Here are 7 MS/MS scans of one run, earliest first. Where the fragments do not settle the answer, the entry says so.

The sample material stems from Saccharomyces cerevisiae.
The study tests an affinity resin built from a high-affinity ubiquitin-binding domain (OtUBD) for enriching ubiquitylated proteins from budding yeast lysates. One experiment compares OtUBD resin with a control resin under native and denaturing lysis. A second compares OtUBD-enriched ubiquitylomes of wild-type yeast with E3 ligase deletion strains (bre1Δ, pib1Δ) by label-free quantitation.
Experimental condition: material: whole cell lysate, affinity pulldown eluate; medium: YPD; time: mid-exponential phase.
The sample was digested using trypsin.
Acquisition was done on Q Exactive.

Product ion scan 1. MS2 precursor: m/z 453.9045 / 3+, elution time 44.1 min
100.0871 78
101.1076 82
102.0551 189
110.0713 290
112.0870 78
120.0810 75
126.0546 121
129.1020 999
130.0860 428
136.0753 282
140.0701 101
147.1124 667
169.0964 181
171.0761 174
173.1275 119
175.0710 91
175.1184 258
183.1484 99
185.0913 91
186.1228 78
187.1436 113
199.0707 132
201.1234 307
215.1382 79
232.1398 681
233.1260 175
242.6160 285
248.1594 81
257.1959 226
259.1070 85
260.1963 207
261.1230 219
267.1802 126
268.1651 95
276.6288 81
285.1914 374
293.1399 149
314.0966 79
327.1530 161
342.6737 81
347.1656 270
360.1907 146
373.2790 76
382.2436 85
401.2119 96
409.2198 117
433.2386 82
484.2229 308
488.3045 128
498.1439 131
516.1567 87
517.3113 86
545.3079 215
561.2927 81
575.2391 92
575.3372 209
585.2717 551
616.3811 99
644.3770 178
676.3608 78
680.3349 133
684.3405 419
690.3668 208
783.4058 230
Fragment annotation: nothing assigned
Match: no confident match
Observed mass: 1358.692 Da

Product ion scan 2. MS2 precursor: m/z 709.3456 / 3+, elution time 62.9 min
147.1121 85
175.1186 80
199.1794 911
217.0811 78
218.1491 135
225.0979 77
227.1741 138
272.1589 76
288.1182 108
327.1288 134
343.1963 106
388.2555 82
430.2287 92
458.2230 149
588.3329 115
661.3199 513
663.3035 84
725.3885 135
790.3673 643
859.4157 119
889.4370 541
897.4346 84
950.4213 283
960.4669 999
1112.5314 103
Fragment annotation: y1 at 147.1121 | a2 at 199.1794 | y2 at 218.1491 | b2 at 227.1741 | internal-SEA at 288.1182 | y4 at 388.2555 | y6 at 588.3329 | y7 at 725.3885 | y9 at 897.4346 | y18++ at 950.4213 | y11 at 1112.5314
Match: LISEAESHFSQGN(+0.98)HAEAVAK (85%)
Mods: deamidation on N13
Backbone bonds with an ion: 8 of 19
Protein's organism: Saccharomyces cerevisiae
Observed mass: 2125.015 Da
Residues whose order the peaks leave open: S3-F9, S10-Q11, G12-N13, A15-E16, A17-V18

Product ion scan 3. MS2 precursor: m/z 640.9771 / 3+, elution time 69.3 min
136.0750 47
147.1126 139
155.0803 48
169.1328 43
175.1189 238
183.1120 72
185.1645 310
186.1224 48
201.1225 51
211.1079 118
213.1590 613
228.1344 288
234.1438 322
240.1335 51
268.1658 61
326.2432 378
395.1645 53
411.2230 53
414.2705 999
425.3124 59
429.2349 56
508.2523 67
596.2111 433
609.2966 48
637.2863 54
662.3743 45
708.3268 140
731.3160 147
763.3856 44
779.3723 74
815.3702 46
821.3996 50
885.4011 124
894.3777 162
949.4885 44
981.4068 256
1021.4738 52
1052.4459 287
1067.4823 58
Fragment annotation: y1 at 147.1126 | y2 at 234.1438 | b4 at 395.1645 | b5 at 508.2523 | y5 at 609.2966 | b6 at 637.2863 | b7 at 708.3268 | y13++ at 763.3856 | b8 at 779.3723 | y7-CH4SO at 821.3996 | y7 at 885.4011
Match: AGEHLEAAQKFEM(+15.99)IDSK selected as M+1 (99%)
Mods: oxidation on M13
Backbone bonds with an ion: 9 of 16
Protein's organism: Saccharomyces cerevisiae
Observed mass: 1919.909 Da (M+1 peak)
Residues whose order the peaks leave open: A1-H4, Q9-K10, F11-E12, M13-D15

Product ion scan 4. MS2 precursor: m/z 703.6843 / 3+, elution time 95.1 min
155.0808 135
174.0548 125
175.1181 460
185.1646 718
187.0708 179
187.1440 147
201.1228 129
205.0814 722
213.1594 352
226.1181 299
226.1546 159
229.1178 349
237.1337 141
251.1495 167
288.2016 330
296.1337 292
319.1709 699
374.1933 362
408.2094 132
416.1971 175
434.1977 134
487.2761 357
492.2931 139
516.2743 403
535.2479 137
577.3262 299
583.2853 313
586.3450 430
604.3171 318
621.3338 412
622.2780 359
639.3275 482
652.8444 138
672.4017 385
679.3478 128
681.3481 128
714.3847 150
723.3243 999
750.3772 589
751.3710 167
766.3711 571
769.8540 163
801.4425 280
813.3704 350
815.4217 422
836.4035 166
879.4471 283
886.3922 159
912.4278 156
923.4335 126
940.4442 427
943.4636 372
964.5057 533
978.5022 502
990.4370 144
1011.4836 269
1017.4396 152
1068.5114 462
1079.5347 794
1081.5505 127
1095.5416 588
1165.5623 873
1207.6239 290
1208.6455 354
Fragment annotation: y1 at 175.1181 | y2 at 288.2016 | b3 at 296.1337 | y5 at 577.3262 | y6 at 714.3847 | b8 at 886.3922 | y8 at 978.5022 | b9 at 1017.4396
Match: TGHYQEAVMLYTHTTSLR selected as M+1 (90%)
Mods: none
Backbone bonds with an ion: 8 of 17
Protein's organism: Saccharomyces cerevisiae
Observed mass: 2108.031 Da (M+1 peak)
Residues whose order the peaks leave open: T1-H3, Y4-V8, Y11-T12, T14-S16

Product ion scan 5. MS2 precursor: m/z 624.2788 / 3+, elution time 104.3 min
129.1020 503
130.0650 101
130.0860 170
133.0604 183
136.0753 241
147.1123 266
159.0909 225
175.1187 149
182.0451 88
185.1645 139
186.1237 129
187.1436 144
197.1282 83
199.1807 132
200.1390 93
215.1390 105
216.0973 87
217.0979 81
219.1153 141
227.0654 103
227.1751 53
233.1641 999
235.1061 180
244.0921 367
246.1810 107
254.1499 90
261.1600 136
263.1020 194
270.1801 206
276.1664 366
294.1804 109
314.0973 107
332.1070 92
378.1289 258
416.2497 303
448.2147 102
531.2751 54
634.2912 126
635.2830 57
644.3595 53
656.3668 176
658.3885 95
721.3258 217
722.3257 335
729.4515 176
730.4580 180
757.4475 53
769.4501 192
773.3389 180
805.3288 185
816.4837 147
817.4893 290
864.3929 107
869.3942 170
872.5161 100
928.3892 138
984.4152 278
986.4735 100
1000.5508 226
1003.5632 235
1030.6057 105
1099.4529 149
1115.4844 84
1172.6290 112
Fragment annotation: y1-H2O at 129.1020 | y1-NH3 at 130.0860 | y1 at 147.1123 | a2 at 233.1641 | y2 at 246.1810 | b2 at 261.1600 | y14-CH4SO++ at 773.3389 | y14++ at 805.3288 | y8-CH4SO at 864.3929 | y8 at 928.3892
Match: FLDESVNHSC(+45.99)EGLM(+15.99)VK selected as M+1 (75%)
Observed mass: 1869.815 Da (M+1 peak)

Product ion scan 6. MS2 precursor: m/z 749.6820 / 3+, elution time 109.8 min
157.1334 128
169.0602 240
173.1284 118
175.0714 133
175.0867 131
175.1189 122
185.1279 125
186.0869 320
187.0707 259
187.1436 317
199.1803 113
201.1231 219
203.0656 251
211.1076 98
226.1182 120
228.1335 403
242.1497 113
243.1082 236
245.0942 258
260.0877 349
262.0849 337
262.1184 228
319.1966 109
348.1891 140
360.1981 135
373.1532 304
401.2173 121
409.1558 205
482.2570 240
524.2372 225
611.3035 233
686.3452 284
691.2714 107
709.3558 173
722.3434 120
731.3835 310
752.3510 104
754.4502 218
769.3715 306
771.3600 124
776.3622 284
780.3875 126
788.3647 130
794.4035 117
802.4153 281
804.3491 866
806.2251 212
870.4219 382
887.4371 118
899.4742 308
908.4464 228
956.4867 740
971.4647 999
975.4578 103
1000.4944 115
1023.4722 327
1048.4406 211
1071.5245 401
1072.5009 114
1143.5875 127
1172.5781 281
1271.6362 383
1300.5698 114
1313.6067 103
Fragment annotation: y2-NH3 at 201.1231 | y3 at 319.1966 | internal-PM(+15.99)Q at 373.1532 | y4 at 482.2570 | y5 at 611.3035 | b6 at 691.2714 | y7-NH3 at 752.3510 | y7 at 769.3715 | a7 at 776.3622 | b7 at 804.3491 | y8 at 870.4219 | y9 at 971.4647 | b9 at 1048.4406
Match: FC(+45.99)SHLGLPM(+15.99)QVTTSAEYTAK selected as M+1 (90%)
Mods: methylthio (MMTS) blocking on C2 and oxidation on M9
Backbone bonds with an ion: 9 of 19
Protein's organism: Saccharomyces cerevisiae
Observed mass: 2246.024 Da (M+1 peak)
Residues whose order the peaks leave open: F1-G6, P8-M9, Q10-V11, S14-A15, T18-K20

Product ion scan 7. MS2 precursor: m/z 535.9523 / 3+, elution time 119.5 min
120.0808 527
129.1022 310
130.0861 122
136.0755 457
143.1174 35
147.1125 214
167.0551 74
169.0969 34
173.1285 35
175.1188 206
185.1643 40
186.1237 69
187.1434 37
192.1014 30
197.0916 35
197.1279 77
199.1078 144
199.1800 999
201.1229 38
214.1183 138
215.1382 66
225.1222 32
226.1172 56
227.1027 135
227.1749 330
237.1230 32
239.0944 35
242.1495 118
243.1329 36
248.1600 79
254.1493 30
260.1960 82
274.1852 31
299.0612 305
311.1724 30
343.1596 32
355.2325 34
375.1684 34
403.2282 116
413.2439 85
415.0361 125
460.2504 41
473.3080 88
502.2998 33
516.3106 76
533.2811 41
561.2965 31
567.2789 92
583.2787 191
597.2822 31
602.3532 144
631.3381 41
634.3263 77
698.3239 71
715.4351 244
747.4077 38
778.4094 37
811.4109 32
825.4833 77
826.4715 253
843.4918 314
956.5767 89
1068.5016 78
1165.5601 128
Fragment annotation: y1-H2O at 129.1022 | y1-NH3 at 130.0861 | y1 at 147.1125 | a2 at 199.1800 | b2 at 227.1749 | y2 at 248.1600 | internal-VNP at 311.1724 | y10++ at 583.2787 | y9 at 1068.5016 | y10 at 1165.5601
Match: LIVNPSEC(+45.99)DKLVTK selected as M+1 (75%)
Observed mass: 1604.835 Da (M+1 peak)